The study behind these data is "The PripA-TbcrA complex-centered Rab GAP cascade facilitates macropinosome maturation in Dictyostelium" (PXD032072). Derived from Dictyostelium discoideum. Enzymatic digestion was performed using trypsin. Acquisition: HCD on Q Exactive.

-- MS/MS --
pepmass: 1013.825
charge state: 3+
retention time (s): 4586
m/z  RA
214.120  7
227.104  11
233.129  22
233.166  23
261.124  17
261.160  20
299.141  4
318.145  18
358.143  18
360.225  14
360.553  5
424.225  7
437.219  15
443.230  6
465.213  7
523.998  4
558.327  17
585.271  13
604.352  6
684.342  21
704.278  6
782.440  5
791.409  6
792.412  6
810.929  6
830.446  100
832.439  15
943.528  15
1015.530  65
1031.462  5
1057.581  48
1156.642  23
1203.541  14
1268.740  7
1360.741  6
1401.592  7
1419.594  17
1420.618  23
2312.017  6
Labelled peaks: VN internal = 214.120; EP internal = 227.104; PY-CO internal = 233.129; a2 = 233.166; PY internal = 261.124; b2 = 261.160; PYG internal = 318.145; PEM internal = 358.143; y3 = 360.225; b3 = 424.225; PYGF internal = 465.213; PEMIN internal = 585.271; y5 = 604.352; PEMINV internal = 684.342; y14++ = 810.929; y7 = 830.446; y8 = 943.528; b7 = 1031.462; y9 = 1057.581; y10 = 1156.642; b9 = 1203.541; y12 = 1360.741; b11-H2O = 1401.592; b11 = 1419.594
Candidates:
1. LFYYEK(+58.01)EGDSEPYGFVNLPEMINVK: 0.70
2. another sequence or form: 0.30
Measured neutral mass: 3038.453 Da